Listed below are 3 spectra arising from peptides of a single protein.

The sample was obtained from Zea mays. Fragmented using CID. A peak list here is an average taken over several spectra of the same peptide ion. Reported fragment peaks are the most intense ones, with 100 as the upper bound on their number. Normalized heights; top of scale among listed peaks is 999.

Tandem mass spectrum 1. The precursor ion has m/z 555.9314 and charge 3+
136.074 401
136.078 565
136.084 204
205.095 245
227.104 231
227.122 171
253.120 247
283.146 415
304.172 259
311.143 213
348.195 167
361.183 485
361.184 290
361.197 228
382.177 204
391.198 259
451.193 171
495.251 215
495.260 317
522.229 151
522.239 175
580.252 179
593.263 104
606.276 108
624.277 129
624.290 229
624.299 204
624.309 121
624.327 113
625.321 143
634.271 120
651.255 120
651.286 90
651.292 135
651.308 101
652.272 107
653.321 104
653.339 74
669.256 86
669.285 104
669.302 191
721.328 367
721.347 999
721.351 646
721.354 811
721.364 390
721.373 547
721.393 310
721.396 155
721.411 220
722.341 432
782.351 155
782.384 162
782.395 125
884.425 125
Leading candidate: FYAISAEYPEFSNK (0.99)
Peak identities: y6 721.351, y6^2+ 361.183, a2 283.146, imm Y 136.074, b4 495.260, b2 311.143, b3 382.177, y5 624.299, y12-H2O^2+ 669.302, internal SAEY 451.193, y3 348.195, b7 782.384, y7 884.425, y5-H2O 606.276, b6 653.321

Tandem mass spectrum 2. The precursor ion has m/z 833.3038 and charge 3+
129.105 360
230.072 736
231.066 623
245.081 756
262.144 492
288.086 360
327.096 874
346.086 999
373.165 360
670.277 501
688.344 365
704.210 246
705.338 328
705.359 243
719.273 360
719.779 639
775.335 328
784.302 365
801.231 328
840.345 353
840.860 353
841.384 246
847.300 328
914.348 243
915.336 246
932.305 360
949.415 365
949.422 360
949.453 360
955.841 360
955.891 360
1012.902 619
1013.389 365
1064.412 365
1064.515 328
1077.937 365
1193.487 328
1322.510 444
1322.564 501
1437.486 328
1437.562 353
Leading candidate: GGDDEDDDLEDEEDDEKADEDK (0.99)
Peak identities: internal DDD 346.086, b4-H2O 327.096, internal DE 245.081, b3 230.072, internal DD 231.066, y17^2+ 1012.902, y2 262.144, y11 1322.510, y8 949.415, y17^2+ isotope 1013.389, y9 1064.412, y1-H2O 129.105, internal GDD 288.086, y3-H2O 373.165, y12^2+ 719.273, b9 932.305, y14^2+ 840.345, y14^2+ isotope 840.860, y12 1437.562, y6 705.338, b8-H2O 801.231, y10 1193.487, b7 704.210

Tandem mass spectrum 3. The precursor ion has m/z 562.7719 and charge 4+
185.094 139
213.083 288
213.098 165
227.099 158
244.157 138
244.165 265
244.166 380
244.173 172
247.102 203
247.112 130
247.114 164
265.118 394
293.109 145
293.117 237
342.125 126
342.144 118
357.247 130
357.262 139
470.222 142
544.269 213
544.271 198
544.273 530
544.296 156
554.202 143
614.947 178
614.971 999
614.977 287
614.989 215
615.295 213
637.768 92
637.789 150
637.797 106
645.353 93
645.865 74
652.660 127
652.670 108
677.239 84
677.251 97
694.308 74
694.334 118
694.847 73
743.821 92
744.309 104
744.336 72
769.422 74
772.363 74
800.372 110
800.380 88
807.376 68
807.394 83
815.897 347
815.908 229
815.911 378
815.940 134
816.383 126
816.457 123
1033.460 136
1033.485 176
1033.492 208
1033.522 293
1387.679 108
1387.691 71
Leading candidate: EYIPDPEDKKPEGYDDIPK (0.99)
Peak identities: y16^3+ 614.971, a2 265.118, y2 244.166, y14^2+ 815.897, b9^2+ 544.269, y16^3+ isotope 615.295, y14^3+ 544.271, y9 1033.485, b2 293.109, internal PDPED 554.202, internal PEDK 470.222, y3 357.247, y17^3+ 652.660, internal DPE 342.125, y12-NH3^2+ 694.334, y12-NH3 1387.679, y11^2+ 645.353, internal PEGYDD 677.239, y7 807.394, y11^2+ isotope 645.865, y12-NH3^2+ isotope 694.847

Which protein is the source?
Calreticulin (CRT, Q9SP22).

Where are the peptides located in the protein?
FYAISAEYPEFSNK (80-93), EYIPDPEDKKPEGYDDIPK (229-247), GGDDEDDDLEDEEDDEKADEDK (380-401).

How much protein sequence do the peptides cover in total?
55 of 420 amino acid residues (13%).